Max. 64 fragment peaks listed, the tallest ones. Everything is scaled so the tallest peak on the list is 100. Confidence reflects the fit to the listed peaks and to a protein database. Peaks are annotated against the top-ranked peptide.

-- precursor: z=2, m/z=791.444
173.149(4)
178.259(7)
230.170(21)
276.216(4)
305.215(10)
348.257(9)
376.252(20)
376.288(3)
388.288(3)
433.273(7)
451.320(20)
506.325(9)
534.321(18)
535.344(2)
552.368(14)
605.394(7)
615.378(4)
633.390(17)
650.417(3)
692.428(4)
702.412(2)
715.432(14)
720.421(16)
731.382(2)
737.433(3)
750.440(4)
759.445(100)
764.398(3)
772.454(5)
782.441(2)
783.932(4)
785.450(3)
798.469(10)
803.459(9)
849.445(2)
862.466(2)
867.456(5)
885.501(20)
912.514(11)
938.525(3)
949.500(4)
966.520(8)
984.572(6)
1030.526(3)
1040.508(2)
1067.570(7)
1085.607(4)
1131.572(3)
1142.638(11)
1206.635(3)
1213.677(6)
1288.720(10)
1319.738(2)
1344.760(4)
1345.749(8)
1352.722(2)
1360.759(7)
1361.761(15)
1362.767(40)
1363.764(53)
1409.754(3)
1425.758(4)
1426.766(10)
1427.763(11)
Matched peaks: y1 at 451.320; y2 at 552.368; y3 at 715.432; y4 at 862.466; y5 at 949.500; y8 at 1206.635; b1 at 376.252; b2 at 433.273; b3 at 534.321; b4 at 633.390; b5 at 720.421; b6 at 867.456; b7 at 1030.526; b8 at 1131.572; y2-NH3 at 535.344; y4-CH4SO at 798.469; y5-CH4SO at 885.501; y6-CH4SO at 984.572; y8-CH4SO at 1142.638; b4-H2O at 615.378; b5-H2O at 702.412; b6-CH4SO at 803.459; b6-H2O at 849.445; b7-CH4SO at 966.520; b8-CH4SO at 1067.570; a1 at 348.257; a3 at 506.325; a4 at 605.394; a5 at 692.428; precursor-CH4SO^2 at 759.445; precursor-H2O^2 at 782.441; cleaved tag at 305.215
Rank 1: (tmtpro)-AGTVSM(ox)YTK(tmtpro) - 99%
Modified residues: a TMTpro tag on the N-terminus, oxidation on M6 and a TMTpro tag on K9
Intensity explained: 58%
Backbone bonds with an ion: 8 of 8
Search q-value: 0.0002
Taxon: Mus musculus
Neutral mass: 1580.873 Da
Residues whose order the peaks leave open: none

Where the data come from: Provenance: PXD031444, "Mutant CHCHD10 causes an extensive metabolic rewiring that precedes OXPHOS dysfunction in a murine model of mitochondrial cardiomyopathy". The sample originates from Mus musculus. Conditions of this sample: material: heart. The peptides come from proteins digested with trypsin. The instrument was Orbitrap Fusion Lumos, and the fragmentation method was HCD.